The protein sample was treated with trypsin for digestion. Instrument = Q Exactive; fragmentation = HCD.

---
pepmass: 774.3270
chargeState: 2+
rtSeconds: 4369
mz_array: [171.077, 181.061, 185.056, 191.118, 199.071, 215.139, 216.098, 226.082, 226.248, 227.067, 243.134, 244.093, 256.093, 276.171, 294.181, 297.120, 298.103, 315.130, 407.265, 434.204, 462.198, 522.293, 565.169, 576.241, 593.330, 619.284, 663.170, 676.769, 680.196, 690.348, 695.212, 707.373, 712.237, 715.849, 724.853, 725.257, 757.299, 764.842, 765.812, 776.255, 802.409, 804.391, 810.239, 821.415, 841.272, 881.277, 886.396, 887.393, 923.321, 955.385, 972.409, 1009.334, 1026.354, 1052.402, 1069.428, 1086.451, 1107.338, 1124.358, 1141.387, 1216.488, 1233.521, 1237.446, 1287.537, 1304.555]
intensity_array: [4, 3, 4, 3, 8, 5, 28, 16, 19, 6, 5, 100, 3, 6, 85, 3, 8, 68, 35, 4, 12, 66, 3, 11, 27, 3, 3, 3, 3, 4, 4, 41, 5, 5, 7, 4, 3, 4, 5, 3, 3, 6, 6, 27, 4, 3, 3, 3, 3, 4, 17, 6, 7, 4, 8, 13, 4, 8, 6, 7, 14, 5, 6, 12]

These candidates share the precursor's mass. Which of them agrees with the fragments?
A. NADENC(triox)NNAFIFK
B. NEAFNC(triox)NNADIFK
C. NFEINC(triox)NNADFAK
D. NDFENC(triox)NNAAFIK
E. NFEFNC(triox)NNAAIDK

B
b and y ions with a match: 3 for A, 17 for B, 0 for C, 2 for D and 0 for E.

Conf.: 0.90
Peak assignments: 244.093 b2; 294.181 y2; 315.130 b3; 522.293 y4; 707.373 y6; 407.265 y3; 216.098 a2; 593.330 y5; 821.415 y7; 972.409 y8; 226.082 b2-18; 1233.521 y10; 1086.451 y9; 1304.555 y11; 462.198 b4; 576.241 b5; 1069.428 y9-17; 1124.358 b10-17; 298.103 b3-17; 1216.488 y10-17; 1026.354 b9; 1287.537 y11-17; 804.391 y7-17; 1009.334 b9-17; 1141.387 b10; 227.067 b2-17; 276.171 y2-18; 765.812 precursor-17^2; 1237.446 b11-17; 841.272 b7; 434.204 a4; 955.385 y8-17; 690.348 y6-17; 297.120 b3-18